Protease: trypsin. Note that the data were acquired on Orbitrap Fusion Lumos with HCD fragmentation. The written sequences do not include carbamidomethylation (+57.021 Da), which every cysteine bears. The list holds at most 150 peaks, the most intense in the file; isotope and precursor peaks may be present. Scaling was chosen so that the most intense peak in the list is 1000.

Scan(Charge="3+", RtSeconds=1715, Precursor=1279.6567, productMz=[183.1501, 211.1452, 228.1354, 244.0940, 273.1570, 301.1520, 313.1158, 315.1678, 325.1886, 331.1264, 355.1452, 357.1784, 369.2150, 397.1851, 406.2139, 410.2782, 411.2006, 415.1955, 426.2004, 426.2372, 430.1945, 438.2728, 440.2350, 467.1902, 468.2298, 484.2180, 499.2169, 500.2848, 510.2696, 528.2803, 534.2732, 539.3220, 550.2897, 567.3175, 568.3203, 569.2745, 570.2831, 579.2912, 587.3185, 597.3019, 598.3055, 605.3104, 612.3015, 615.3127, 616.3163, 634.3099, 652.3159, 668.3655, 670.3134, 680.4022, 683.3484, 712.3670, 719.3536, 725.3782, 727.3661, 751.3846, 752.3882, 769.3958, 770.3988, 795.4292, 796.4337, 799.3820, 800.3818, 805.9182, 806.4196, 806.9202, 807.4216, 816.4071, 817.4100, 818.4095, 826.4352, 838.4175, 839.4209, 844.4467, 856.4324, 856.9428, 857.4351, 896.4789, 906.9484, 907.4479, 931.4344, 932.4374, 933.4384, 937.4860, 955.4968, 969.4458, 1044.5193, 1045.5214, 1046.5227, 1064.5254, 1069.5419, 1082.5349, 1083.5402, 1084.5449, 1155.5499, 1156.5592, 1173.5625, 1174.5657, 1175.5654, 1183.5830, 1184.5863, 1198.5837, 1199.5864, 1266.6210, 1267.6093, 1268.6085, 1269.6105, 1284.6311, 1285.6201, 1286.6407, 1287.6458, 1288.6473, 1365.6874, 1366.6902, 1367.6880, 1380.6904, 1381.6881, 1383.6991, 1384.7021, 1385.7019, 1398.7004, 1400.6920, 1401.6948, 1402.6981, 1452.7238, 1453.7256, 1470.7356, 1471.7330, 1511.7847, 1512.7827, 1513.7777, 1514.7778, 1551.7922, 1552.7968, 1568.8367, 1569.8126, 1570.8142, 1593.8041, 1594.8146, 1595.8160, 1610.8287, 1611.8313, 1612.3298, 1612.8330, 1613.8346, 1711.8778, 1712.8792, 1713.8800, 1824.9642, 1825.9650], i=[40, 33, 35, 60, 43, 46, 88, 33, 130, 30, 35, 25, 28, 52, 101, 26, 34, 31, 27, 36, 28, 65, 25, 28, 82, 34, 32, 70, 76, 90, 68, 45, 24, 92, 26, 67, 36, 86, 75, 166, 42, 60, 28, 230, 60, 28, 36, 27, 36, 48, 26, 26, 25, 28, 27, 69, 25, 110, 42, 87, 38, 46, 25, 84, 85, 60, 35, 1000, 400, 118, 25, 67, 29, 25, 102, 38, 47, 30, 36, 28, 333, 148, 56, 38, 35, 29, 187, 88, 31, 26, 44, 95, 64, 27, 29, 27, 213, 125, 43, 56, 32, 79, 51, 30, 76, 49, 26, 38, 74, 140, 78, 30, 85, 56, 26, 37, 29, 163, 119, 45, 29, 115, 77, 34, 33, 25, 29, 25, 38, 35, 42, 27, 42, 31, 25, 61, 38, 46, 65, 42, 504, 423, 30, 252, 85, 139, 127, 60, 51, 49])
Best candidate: SGGVGGLSPPCITTVSVNESLLTPLNLEIDPNAQCVK [firm, 99%]
Calculated mass: 3835.9336 Da | Error: +3.8 ppm | Share of listed intensity explained: 81% | Bonds covered: 26 of 36 | Residues whose order the peaks leave open: S1-V4, P10-C11, N18-L21, C35-K37
Fragment annotation: 183.1501 (PL-CO internal), 211.1452 (PL internal), 228.1354 (LN internal), 244.0940 (NE internal), 273.1570 (a4), 301.1520 (b4), 313.1158 (NES-H2O internal), 315.1678 (GGLS internal), 325.1886 (PLN internal), 331.1264 (NES internal), 355.1452 (PPC internal), 357.1784 (NLE internal), 397.1851 (b6-H2O), 406.2139 (y3), 411.2006 (PNAQ internal), 415.1955 (b6), 426.2372 (TPLN internal), 430.1945 (SVNE internal), 438.2728 (PLNL internal), 468.2298 (PPCI internal), 500.2848 (a7), 510.2696 (b7-H2O), 528.2803 (b7), 534.2732 (y4), 567.3175 (PLNLE internal), 568.3203 (PLNLE internal 13C), 569.2745 (PPCIT internal), 570.2831 (PPCIT internal 13C), 587.3185 (a8), 597.3019 (b8-H2O), 598.3055 (b8-H2O 13C), 605.3104 (y5), 615.3127 (b8), 616.3163 (b8 13C), 680.4022 (PLNLEI internal), 712.3670 (b9), 719.3536 (y6), 799.3820 (y7-NH3), 800.3818 (y7-NH3 13C), 805.9182 (y14++), 806.4196 (y14++ 13C), 806.9202 (y14++ 13C2), 807.4216 (y14++ 13C3), 816.4071 (y7), 817.4100 (y7 13C), 818.4095 (y7 13C2), 931.4344 (y8), 932.4374 (y8 13C), 933.4384 (y8 13C2), 969.4458 (b11), 1044.5193 (y9), 1045.5214 (y9 13C), 1046.5227 (y9 13C2), 1064.5254 (b12-H2O), 1082.5349 (b12), 1083.5402 (b12 13C), 1084.5449 (b12 13C2), 1155.5499 (y10-H2O), 1156.5592 (y10-H2O 13C), 1173.5625 (y10), 1174.5657 (y10 13C), 1175.5654 (y10 13C2), 1183.5830 (b13), 1184.5863 (b13 13C), 1266.6210 (b14-H2O), 1284.6311 (b14), 1286.6407 (y11), 1287.6458 (y11 13C), 1288.6473 (y11 13C2), 1365.6874 (b15-H2O), 1366.6902 (b15-H2O 13C), 1367.6880 (b15-H2O 13C2), 1383.6991 (b15), 1384.7021 (b15 13C), 1385.7019 (b15 13C2), 1400.6920 (y12), 1401.6948 (y12 13C), 1402.6981 (y12 13C2), 1452.7238 (b16-H2O), 1453.7256 (b16-H2O 13C), 1470.7356 (b16), 1471.7330 (b16 13C), 1513.7777 (y13), 1514.7778 (y13 13C), 1551.7922 (b17-H2O), 1552.7968 (b17-H2O 13C), 1569.8126 (b17), 1570.8142 (b17 13C), 1593.8041 (y14-NH3), 1594.8146 (y14-NH3 13C), 1595.8160 (y14-NH3 13C2), 1610.8287 (y14), 1611.8313 (y14 13C), 1612.8330 (y14 13C2), 1613.8346 (y14 13C3), 1711.8778 (y15), 1712.8792 (y15 13C), 1713.8800 (y15 13C2), 1824.9642 (y16), 1825.9650 (y16 13C)